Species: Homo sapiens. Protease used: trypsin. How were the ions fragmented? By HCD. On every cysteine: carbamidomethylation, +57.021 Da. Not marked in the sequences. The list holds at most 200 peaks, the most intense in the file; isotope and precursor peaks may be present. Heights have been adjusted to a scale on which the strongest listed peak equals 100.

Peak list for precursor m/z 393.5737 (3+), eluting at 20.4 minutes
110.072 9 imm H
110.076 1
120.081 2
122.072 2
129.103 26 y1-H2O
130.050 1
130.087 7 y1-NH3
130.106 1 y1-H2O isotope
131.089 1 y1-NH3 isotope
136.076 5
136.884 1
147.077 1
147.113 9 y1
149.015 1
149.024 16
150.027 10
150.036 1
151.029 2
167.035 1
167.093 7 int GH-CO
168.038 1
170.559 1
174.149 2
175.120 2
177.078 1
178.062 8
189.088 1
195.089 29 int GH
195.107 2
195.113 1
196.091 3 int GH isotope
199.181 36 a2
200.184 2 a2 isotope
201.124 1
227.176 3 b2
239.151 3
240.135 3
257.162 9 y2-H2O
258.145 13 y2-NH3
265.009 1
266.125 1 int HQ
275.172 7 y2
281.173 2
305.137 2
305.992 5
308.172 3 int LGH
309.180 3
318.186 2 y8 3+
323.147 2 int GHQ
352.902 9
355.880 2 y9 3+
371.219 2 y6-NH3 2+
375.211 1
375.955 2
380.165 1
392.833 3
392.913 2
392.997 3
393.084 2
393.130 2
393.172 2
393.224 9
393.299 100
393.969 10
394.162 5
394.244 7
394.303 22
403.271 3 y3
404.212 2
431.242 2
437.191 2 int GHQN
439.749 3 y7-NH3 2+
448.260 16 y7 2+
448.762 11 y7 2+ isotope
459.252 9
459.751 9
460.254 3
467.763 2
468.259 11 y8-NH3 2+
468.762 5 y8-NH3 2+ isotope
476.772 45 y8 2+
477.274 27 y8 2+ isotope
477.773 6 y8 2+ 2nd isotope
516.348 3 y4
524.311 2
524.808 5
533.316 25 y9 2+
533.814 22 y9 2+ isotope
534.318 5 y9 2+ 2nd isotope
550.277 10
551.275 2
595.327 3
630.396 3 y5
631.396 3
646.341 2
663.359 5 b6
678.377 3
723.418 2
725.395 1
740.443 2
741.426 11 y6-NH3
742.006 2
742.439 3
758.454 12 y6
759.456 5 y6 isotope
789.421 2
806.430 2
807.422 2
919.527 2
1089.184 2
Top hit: LLGHQNLKQK
Probability correct: 99%
Monoisotopic mass: 1177.6931 Da | Error: +5.2 ppm | Share of listed intensity explained: 54% | Protein match: Hyaluronan mediated motility receptor (HMMR, O75330) | Taxon: Homo sapiens | Observed mass: 1177.699 Da | Residues whose order the peaks leave open: none